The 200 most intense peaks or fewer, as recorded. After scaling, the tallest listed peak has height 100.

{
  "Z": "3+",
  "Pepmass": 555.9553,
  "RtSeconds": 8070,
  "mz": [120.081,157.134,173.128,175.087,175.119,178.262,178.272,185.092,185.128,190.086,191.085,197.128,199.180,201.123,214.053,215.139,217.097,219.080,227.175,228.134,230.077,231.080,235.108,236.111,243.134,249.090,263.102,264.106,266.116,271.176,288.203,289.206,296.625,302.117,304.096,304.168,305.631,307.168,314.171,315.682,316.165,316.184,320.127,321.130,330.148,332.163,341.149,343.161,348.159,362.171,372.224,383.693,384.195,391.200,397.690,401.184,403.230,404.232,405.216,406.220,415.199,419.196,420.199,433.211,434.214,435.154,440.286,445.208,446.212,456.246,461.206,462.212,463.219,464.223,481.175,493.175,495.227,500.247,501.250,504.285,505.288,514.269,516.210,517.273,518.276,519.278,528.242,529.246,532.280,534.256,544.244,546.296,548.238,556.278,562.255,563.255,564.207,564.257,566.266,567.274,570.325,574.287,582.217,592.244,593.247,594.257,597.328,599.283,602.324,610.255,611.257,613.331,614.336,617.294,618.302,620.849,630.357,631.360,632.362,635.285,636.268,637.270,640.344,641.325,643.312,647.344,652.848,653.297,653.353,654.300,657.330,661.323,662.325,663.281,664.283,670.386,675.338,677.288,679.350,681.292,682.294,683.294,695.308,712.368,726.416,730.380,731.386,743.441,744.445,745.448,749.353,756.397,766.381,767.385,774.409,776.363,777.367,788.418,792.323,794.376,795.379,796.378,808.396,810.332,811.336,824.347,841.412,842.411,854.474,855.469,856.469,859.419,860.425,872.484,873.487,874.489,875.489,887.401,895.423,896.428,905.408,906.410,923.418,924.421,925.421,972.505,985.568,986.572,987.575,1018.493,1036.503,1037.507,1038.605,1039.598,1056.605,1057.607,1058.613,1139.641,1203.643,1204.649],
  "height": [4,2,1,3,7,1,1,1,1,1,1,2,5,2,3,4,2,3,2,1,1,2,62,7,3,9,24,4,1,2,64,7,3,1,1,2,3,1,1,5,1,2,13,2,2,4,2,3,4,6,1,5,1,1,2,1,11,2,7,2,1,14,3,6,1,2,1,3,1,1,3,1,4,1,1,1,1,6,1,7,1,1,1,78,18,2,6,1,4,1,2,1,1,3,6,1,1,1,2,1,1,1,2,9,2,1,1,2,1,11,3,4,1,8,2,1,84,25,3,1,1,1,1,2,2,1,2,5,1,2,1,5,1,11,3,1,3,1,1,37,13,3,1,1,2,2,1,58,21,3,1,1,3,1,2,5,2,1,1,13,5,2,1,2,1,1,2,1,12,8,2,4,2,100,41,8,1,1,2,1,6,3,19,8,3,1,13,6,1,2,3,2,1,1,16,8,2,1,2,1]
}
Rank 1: DFVTM(ox)AIEIINDIR, 0.99
PTMs: oxidation on M5 | Precursor mass error: -0.2 ppm | Bond coverage: 12 of 13 | Order taken from the database: D1-F2
Peak annotations:
872.484 y7
630.357 y5
517.273 y4
288.203 y2
235.108 a2
743.441 y6
873.487 y7 M+1
681.292 b6
631.360 y5 M+1
263.102 b2
744.445 y6 M+1
923.418 b8
518.276 y4 M+1
1056.605 y9
419.196 internal-VTM(ox)A
794.376 b7
320.127 internal-TM(ox)A
985.568 y8
682.294 b6 M+1
854.474 y7-H2O
663.281 b6-H2O
610.255 b5
403.230 y3
592.244 b5-H2O
249.090 internal-TM(ox)
874.489 y7 M+2
855.469 y7-H2O M+1
924.421 b8 M+1
1057.607 y9 M+1
617.294 b6-CH4SO
289.206 y2 M+1
175.119 y1
236.111 a2 M+1
986.572 y8 M+1
433.211 internal-TM(ox)AI
362.171 b3
905.408 b8-H2O
500.247 y4-NH3
795.379 b7 M+1
653.297 a6
776.363 b7-H2O
199.180 internal-II-CO
315.682 y5²⁺
120.081 F immonium
348.159 internal-VTM(ox)
859.419 b8-CH4SO
463.219 b4
215.139 internal-IE-CO
332.163 internal-M(ox)AI
264.106 b2 M+1
613.331 y5-NH3
632.362 y5 M+2
1036.503 b9
445.208 b4-H2O
683.294 b6 M+2
243.134 internal-IE
664.283 b6-H2O M+1
611.257 b5 M+1
745.448 y6 M+2
766.381 a7
343.161 internal-IND
219.080 internal-M(ox)A
461.206 internal-M(ox)AIE
906.410 b8-H2O M+1
420.199 internal-VTM(ox)A M+1
925.421 b8 M+2
519.278 y4 M+2
730.380 b7-CH4SO
777.367 b7-H2O M+1
895.423 a8
1058.613 y9 M+2
593.247 b5-H2O M+1
231.080 internal-TM(ox)-H2O
618.302 b6-CH4SO M+1
271.176 y2-NH3
726.416 y6-NH3
404.232 y3 M+1
1037.507 b9 M+1
227.175 internal-II
654.300 a6 M+1
856.469 y7-H2O M+2
860.425 b8-CH4SO M+1
652.848 y11²⁺
1018.493 b9-H2O
316.184 y5²⁺ M+1
201.123 internal-VT
157.134 internal-AI-CO
330.148 internal-VTM(ox)-H2O
1203.643 y10
796.378 b7 M+2
321.130 internal-TM(ox)A M+1
462.212 internal-M(ox)AIE M+1
456.246 internal-IIND
228.134 internal-IN
501.250 y4-NH3 M+1
307.168 y5-NH3²⁺
372.224 y6²⁺
987.575 y8 M+2
972.505 b9-CH4SO
1139.641 y10-CH4SO
314.171 internal-AIE
434.214 internal-TM(ox)AI M+1
614.336 y5-NH3 M+1
302.117 internal-TM(ox)A-H2O
620.849 y11-CH4SO²⁺
602.324 y10²⁺
173.128 internal-VT-CO
191.085 internal-M(ox)A-CO
653.353 y11²⁺ M+1
464.223 b4 M+1
875.489 y7 M+3
1204.649 y10 M+1
896.428 a8 M+1
767.385 a7 M+1
185.128 internal-AI
446.212 b4-H2O M+1
731.386 b7-CH4SO M+1
495.227 internal-FVTM(ox)
230.077 internal-ND
570.325 y10-CH4SO²⁺

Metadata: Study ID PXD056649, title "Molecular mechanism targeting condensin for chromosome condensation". The sample was prepared from Saccharomyces cerevisiae. enzyme=trypsin. Analysis was carried out on Orbitrap Fusion Lumos.